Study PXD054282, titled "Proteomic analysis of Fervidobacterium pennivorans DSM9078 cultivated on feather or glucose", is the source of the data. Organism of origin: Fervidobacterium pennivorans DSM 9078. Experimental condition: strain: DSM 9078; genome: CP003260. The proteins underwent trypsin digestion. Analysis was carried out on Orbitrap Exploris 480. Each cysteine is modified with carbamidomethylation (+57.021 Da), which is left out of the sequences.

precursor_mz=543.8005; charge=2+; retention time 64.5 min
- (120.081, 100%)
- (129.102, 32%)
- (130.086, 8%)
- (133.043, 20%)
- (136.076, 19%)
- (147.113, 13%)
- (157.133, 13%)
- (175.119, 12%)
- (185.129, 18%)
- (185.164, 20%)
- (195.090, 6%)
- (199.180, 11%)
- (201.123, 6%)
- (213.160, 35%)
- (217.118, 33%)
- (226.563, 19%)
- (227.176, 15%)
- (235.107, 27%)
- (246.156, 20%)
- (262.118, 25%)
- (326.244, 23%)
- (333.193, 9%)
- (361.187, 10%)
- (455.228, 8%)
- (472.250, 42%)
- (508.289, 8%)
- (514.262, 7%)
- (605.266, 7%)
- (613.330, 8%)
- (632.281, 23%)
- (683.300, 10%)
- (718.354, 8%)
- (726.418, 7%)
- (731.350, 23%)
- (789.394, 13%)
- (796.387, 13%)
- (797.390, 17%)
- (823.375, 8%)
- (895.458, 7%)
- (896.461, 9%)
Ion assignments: y1-H2O (129.102), y1-NH3 (130.086), immonium C(cam) (133.043), y1 (147.113), a2 (157.133), b2 (185.129), y5 (605.266), y6 (718.354), y7 (789.394)
Match: IAIALSCNPK
Match probability: 90%
Modified residues: only the fixed ones | Error: -3.6 ppm | Intensity explained: 19% | Bond coverage: 5 of 9 | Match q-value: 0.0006 | From protein: Oligopeptide/dipeptide ABC transporter, ATP-binding protein (Ferpe_1835, H9UEE3) | Protein positions: 169-178 | Organism: Fervidobacterium pennivorans | Precursor neutral mass: 1085.586 Da | Peptide ends: one end was not made by the enzyme | Order taken from the database: I1-A2, S6-P9